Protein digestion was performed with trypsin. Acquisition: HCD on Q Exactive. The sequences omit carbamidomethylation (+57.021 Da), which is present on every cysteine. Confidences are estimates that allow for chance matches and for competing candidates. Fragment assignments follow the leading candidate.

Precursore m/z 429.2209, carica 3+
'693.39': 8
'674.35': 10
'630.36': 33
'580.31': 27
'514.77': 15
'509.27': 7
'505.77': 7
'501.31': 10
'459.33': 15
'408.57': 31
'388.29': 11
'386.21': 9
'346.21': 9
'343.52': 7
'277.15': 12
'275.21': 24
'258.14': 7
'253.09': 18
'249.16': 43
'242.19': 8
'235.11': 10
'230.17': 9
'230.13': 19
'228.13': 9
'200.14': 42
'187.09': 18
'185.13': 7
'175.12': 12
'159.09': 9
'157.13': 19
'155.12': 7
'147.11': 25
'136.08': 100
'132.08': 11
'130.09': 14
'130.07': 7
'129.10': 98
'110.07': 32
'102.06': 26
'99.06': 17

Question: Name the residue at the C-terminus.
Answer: K, lysine.

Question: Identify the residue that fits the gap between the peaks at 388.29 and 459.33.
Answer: The interval measures 71.04 and matches alanine (A), residue mass 71.04.

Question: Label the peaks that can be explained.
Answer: 102.06: imm. E, 110.07: imm. H, 129.10: y1-H2O, 130.09: y1-NH3, 147.11: y1, 159.09: imm. W, 230.13: a2, 230.17: y4++, 275.21: y2, 343.52: y9+++, 388.29: y3, 459.33: y4, 505.77: y9-H2O++, 514.77: y9++

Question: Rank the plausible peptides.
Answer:
#1 AWHDTSEAIKK - 90%